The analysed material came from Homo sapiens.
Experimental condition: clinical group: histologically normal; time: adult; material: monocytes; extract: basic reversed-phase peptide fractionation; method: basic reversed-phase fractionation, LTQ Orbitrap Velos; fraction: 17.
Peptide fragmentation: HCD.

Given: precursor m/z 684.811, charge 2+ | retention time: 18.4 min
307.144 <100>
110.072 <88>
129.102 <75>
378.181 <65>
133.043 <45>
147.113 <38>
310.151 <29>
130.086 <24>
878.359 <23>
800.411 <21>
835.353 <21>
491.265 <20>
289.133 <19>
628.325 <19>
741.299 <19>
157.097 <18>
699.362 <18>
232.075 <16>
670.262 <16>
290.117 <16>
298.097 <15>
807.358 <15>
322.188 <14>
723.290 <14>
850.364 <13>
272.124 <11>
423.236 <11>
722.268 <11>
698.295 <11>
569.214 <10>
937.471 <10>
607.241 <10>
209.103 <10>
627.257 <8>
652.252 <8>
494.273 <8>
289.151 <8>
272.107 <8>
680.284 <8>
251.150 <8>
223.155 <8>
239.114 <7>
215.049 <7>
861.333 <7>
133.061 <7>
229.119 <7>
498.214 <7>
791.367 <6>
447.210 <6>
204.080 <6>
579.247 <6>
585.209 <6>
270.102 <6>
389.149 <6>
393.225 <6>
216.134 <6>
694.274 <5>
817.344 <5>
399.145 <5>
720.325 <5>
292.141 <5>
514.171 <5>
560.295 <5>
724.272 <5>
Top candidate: [+43.0058]-LDC[+57.0215]HTAHIAC[+57.0215]K
Confidence: low, 50%
Close rivals: [+43.0058]-IDC[+57.0215]HTAHIAC[+57.0215]K [low, 50%]
Neutral mass: 1367.607 Da
Fragment matches under the best match: 147.113 -> y1+; 307.144 -> y2+; 378.181 -> y3+; 491.265 -> y4+; 628.325 -> y5+; 699.362 -> y6+; 800.411 -> y7+; 937.471 -> y8+; 157.097 -> b1+; 272.124 -> b2+; 569.214 -> b4+; 670.262 -> b5+; 741.299 -> b6+; 878.359 -> b7+; 130.086 -> y1-NH3+; 289.133 -> y2-H2O+; 290.117 -> y2-NH3+; 652.252 -> b5-H2O+; 723.290 -> b6-H2O+; 129.102 -> a1+; 850.364 -> a7+; 204.080 -> int AC[+57.0215]-CO; 209.103 -> int AH; 223.155 -> int HI-CO; 232.075 -> int AC[+57.0215]; 239.114 -> int HT; 251.150 -> int HI; 270.102 -> int C[+57.0215]H-CO; 292.141 -> int HTA-H2O; 298.097 -> int C[+57.0215]H; 310.151 -> int HTA; 322.188 -> int AHI; 393.225 -> int AHIA; 399.145 -> int C[+57.0215]HT; 423.236 -> int TAHI; 447.210 -> int HTAH; 514.171 -> int DC[+57.0215]HT; 110.072 -> immonium H; 133.043 -> immonium C(cam)